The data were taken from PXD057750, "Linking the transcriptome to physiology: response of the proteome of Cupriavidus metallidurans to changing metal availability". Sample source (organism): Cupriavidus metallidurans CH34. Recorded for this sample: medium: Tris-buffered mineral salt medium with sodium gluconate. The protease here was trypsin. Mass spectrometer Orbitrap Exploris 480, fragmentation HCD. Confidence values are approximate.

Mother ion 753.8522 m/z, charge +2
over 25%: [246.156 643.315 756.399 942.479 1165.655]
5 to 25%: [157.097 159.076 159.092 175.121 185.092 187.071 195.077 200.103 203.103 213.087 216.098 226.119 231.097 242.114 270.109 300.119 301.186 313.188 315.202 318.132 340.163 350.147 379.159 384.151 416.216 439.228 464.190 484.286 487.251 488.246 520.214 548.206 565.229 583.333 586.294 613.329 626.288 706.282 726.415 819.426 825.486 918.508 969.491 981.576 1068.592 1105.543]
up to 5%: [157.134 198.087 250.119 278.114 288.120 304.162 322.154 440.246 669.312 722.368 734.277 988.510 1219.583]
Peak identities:
175.121 → y1 +R
246.156 → y2 +A
586.294 → y6
643.315 → y7 +G
756.399 → y8 +I
942.479 → y9 +W
1105.543 → y10 +Y
1219.583 → y11 +N
187.071 → b2 +GE
288.120 → b3 +T
565.229 → b5 +NY
626.288 → y7-NH3
270.109 → b3-H2O
384.151 → b4-H2O
734.277 → b6-NH3
159.076 → a2
198.087 → int TN-H2O
203.103 → int ET-CO
213.087 → int ET-H2O
216.098 → int TN
226.119 → int GPA
231.097 → int ET
250.119 → int NY-CO
278.114 → int NY
322.154 → int YW-CO
350.147 → int YW
379.159 → int TNY
464.190 → int NYW
159.092 → immonium W
Possible peptides: {"GETNYWIGPAGDAR": "confident, 99%"}
Molecular formula: C66H95N19O22 | Calculated mass: 1505.6899 Da | Intensity explained: 62% | Bond coverage: 9 of 13 | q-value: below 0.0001 | Protein: 5'-nucleotidase SurE (surE, Q1LLH9) | Residues: 198-211 | Protein's organism: Cupriavidus metallidurans | Neutral mass: 1505.690 Da | Order not shown by the fragments: G1-E2, P9-D12